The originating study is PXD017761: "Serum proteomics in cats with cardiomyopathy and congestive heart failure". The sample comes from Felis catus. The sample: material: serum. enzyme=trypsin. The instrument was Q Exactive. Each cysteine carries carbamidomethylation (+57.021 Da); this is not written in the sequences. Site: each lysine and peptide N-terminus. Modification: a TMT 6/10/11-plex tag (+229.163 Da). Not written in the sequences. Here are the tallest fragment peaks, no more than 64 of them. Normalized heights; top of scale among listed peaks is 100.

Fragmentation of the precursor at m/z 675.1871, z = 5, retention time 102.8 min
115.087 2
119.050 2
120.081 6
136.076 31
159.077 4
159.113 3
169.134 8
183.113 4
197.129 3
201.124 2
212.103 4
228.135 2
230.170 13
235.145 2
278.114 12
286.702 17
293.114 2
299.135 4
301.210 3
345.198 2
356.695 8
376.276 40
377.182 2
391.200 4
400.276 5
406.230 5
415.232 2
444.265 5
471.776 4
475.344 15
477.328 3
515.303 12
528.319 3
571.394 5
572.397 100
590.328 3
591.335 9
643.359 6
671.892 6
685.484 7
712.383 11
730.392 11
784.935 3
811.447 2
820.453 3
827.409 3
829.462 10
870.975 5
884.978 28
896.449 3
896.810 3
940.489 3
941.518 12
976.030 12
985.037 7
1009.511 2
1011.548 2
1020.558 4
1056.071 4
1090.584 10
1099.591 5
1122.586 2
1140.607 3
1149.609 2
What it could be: {"AVDQSVLLMRPEAELSAASVYNLLPVK": "99%"}
Mods: only the fixed ones
Error: +1.5 ppm
Bond coverage: 19 of 26
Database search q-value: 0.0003
Protein's organism: Felis catus
Measured neutral mass: 3370.899 Da
Order taken from the database: L7-R10, P11-E12, V20-L23
Assigned peaks: imm. Y = 136.076, internal SA = 159.077, internal PV-CO = 169.134, internal LS-H2O = 183.113, internal PV = 197.129, internal LS = 201.124, internal NL = 228.135, cleaved tag = 230.170, internal YN = 278.114, y3++ = 286.702, b1+ = 301.210, y1+ = 376.276, internal VYN = 377.182, internal YNL = 391.200, b2+ = 400.276, y2+ = 475.344, b3+ = 515.303, y3+ = 572.397, b4+ = 643.359, b10++ = 671.892, y4+ = 685.484, b5-H2O+ = 712.383, b5+ = 730.392, b12++ = 784.935, b6-H2O+ = 811.447, b13++ = 820.453, b6+ = 829.462, b14++ = 884.978, b15++ = 941.518, b16-H2O++ = 976.030, b16++ = 985.037, b17-H2O++ = 1011.548, b17++ = 1020.558, b18++ = 1056.071, b19-H2O++ = 1090.584, b19++ = 1099.591, b20-NH3++ = 1140.607